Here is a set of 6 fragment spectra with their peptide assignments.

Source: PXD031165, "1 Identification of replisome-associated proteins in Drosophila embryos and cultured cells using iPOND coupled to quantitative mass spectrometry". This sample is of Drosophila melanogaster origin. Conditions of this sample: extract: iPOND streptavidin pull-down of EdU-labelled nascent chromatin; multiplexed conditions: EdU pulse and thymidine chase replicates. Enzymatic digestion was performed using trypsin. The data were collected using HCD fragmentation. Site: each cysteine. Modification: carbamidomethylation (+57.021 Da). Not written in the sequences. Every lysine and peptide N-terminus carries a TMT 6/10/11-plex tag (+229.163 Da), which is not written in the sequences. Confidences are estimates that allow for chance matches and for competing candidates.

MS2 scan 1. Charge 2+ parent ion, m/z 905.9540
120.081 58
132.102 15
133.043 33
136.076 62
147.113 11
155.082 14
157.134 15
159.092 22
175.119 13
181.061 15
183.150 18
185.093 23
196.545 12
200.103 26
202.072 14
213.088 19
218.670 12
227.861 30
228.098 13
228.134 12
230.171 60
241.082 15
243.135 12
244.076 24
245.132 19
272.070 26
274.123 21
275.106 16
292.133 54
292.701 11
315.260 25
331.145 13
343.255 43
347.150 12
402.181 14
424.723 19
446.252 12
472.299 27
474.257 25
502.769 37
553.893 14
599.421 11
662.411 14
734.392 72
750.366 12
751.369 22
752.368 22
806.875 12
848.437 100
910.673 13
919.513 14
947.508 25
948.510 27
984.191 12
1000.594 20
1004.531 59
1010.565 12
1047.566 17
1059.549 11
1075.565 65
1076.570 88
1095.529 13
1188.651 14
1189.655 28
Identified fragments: 132.102 [y1]; 292.133 [y2]; 343.255 [b1]; 472.299 [b2]; 734.392 [b4]; 848.437 [b5]; 947.508 [b6]; 1004.531 [b7]; 1075.565 [b8]; 1188.651 [b9]; 274.123 [y2-H2O]; 402.181 [y3-H2O]; 315.260 [a1]; 919.513 [a6]; 1047.566 [a8]; 228.134 [int(VGA)]; 331.145 [int(MAQ)]; 120.081 [imm F]; 133.043 [imm C(cam)]; 230.171 [whole tag]; 948.510 [b6 iso1]; 1076.570 [b8 iso1]; 1189.655 [b9 iso1]
Best hit: IEFDNVGALMAQCL selected as M+1, 0.85

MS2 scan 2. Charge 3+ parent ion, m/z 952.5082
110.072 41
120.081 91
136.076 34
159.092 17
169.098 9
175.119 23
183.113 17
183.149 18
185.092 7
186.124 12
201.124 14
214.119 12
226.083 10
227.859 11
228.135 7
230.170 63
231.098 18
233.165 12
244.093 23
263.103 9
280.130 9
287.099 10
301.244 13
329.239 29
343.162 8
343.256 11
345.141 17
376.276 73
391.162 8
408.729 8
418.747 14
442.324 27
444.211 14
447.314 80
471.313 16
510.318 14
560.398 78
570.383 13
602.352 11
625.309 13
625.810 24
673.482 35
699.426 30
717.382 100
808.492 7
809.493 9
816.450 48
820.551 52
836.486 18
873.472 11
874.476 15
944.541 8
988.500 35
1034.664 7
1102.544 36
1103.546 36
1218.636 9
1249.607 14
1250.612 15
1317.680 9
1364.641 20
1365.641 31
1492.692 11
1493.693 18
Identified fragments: 376.276 [y1]; 447.314 [y2]; 560.398 [y3]; 673.482 [y4]; 820.551 [y5]; 329.239 [b1]; 442.324 [b2]; 602.352 [b3]; 717.382 [b4]; 816.450 [b5]; 873.472 [b6]; 988.500 [b7]; 1102.544 [b8]; 1249.607 [b9]; 1364.641 [b10]; 1492.692 [b11]; 301.244 [a1]; 183.113 [int(VT-H2O)]; 186.124 [int(NV-CO)]; 201.124 [int(VT)]; 214.119 [int(NV)]; 228.135 [int(QV)]; 231.098 [int(TE)]; 244.093 [int(DQ)]; 263.103 [int(FD)]; 287.099 [int(GDN)]; 343.162 [int(DQV)]; 345.141 [int(TEN)]; 391.162 [int(FDQ)]; 444.211 [int(DQVT)]; 120.081 [imm F]; 230.170 [whole tag]; 874.476 [b6 iso1]; 1103.546 [b8 iso1]; 1250.612 [b9 iso1]; 1365.641 [b10 iso1]; 1493.693 [b11 iso1]
Best hit: VLCDVGDNFDQVTENVFILAK selected as M+1, 0.98

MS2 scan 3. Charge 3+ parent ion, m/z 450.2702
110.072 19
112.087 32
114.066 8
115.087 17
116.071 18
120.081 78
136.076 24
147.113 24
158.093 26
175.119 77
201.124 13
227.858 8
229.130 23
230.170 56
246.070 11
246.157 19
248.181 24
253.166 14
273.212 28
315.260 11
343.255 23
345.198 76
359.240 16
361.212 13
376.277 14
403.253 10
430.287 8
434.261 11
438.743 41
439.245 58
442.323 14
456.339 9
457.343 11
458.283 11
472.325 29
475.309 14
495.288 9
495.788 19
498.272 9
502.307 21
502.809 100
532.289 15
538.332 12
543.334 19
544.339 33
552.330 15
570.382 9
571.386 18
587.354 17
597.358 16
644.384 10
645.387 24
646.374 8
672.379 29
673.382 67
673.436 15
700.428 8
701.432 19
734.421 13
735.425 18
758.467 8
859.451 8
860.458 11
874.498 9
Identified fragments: 175.119 [y1]; 246.157 [y2]; 359.240 [y3]; 472.325 [y4]; 587.354 [y5]; 734.421 [y6]; 502.307 [y8^2]; 345.198 [b1]; 458.283 [b2]; 438.743 [b5^2]; 495.288 [b6^2]; 158.093 [y1-NH3]; 229.130 [y2-NH3]; 597.358 [b3-NH3]; 859.451 [b5-NH3]; 430.287 [a2]; 532.289 [int(IRFD)]; 112.087 [imm R-NH3]; 120.081 [imm F]; 230.170 [whole tag]; 439.245 [b5^2 iso1]; 495.788 [b6^2 iso1]; 502.809 [y8^2 iso1]; 735.425 [y6 iso1]; 860.458 [b5-NH3 iso1]
Best hit: DIRFDLLAR selected as M+1, 0.99

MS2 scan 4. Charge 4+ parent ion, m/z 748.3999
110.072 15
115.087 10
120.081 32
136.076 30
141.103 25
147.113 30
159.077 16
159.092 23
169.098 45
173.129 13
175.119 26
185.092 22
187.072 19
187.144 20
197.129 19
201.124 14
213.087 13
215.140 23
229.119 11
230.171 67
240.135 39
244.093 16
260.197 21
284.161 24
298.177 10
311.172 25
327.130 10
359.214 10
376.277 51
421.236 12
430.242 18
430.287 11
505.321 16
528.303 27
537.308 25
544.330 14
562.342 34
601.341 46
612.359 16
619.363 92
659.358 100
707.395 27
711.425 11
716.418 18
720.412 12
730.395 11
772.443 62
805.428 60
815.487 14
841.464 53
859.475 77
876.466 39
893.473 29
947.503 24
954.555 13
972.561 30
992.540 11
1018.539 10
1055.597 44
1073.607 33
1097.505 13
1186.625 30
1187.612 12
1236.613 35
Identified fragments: 376.277 [y1]; 505.321 [y2]; 562.342 [y3]; 619.363 [y4]; 805.428 [y6]; 876.466 [y7]; 947.503 [y8]; 1018.539 [y9]; 1186.625 [y11]; 430.287 [b2]; 544.330 [b3]; 659.358 [b4]; 772.443 [b5]; 859.475 [b6]; 972.561 [b7]; 1073.607 [b8]; 730.395 [y5-H2O]; 841.464 [b6-H2O]; 954.555 [b7-H2O]; 1055.597 [b8-H2O]; 141.103 [int(AP-CO)]; 159.077 [int(TG)]; 169.098 [int(AP)]; 173.129 [int(LS-CO)]; 187.072 [int(GE)]; 187.144 [int(LT-CO)]; 197.129 [int(LT-H2O)]; 201.124 [int(LS)]; 215.140 [int(LT)]; 229.119 [int(DL)]; 240.135 [int(APA)]; 244.093 [int(GGE)]; 311.172 [int(APAA)]; 230.171 [whole tag]
Best hit: SLNDLSLTITTGGETAPAAAAGEGGEK selected as M+1, 0.99

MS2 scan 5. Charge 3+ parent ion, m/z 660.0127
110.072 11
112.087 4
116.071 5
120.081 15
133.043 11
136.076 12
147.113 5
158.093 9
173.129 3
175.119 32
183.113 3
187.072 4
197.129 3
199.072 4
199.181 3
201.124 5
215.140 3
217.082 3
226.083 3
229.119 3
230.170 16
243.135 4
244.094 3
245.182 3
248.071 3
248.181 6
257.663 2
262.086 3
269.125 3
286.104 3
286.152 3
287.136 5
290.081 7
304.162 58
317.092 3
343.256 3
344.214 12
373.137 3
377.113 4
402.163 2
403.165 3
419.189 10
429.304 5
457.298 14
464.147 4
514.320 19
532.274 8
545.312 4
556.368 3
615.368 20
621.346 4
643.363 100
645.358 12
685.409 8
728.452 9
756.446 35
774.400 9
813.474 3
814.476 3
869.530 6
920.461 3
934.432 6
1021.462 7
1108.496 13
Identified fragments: 175.119 [y1]; 304.162 [y2]; 419.189 [y3]; 532.274 [y4]; 645.358 [y5]; 774.400 [y6]; 934.432 [y7]; 1021.462 [y8]; 1108.496 [y9]; 344.214 [b1]; 457.298 [b2]; 514.320 [b3]; 643.363 [b4]; 756.446 [b5]; 869.530 [b6]; 158.093 [y1-NH3]; 286.152 [y2-H2O]; 287.136 [y2-NH3]; 402.163 [y3-NH3]; 429.304 [a2]; 615.368 [a4]; 728.452 [a5]; 173.129 [int(LS-CO)]; 183.113 [int(LS-H2O)]; 187.072 [int(GE)]; 201.124 [int(LS)]; 215.140 [int(EI-CO)]; 229.119 [int(ID)]; 243.135 [int(EI)]; 248.071 [int(SC)]; 262.086 [int(CE-CO)]; 290.081 [int(CE)]; 377.113 [int(SCE)]; 403.165 [int(CEL)]; 464.147 [int(SSCE)]; 112.087 [imm R-NH3]; 133.043 [imm C(cam)]; 230.170 [whole tag]
Best hit: NLGEILSSCELIDER selected as M+1, 0.99

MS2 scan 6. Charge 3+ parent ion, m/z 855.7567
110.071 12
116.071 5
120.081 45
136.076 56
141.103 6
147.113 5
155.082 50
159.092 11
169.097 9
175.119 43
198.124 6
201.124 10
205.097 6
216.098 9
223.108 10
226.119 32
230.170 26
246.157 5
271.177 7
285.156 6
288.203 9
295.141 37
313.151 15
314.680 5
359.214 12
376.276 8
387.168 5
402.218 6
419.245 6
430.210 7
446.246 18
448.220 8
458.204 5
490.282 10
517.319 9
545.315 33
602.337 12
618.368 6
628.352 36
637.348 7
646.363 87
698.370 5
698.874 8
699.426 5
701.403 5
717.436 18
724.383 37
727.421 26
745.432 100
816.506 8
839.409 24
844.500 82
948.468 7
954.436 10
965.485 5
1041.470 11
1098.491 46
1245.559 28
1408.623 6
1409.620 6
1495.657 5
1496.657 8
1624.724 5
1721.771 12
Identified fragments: 175.119 [y1]; 288.203 [y2]; 419.245 [y3]; 490.282 [y4]; 637.348 [y5]; 724.383 [y6]; 839.409 [y7]; 954.436 [y8]; 1041.470 [y9]; 1098.491 [y10]; 1245.559 [y11]; 1408.623 [y12]; 1495.657 [y13]; 359.214 [b1]; 446.246 [b2]; 545.315 [b3]; 646.363 [b4]; 745.432 [b5]; 844.500 [b6]; 271.177 [y2-NH3]; 402.218 [y3-NH3]; 628.352 [b4-H2O]; 727.421 [b5-H2O]; 517.319 [a3]; 618.368 [a4]; 717.436 [a5]; 816.506 [a6]; 155.082 [int(PG)]; 201.124 [int(VT)]; 205.097 [int(FG)]; 216.098 [int(GAS)]; 226.119 [int(PGA)]; 313.151 [int(PGAS)]; 120.081 [imm F]; 136.076 [imm Y]; 230.170 [whole tag]; 1409.620 [y12 iso1]; 1496.657 [y13 iso1]
Best hit: ESVTVVPGASYFGSDDSFAMIR selected as M+1, 0.99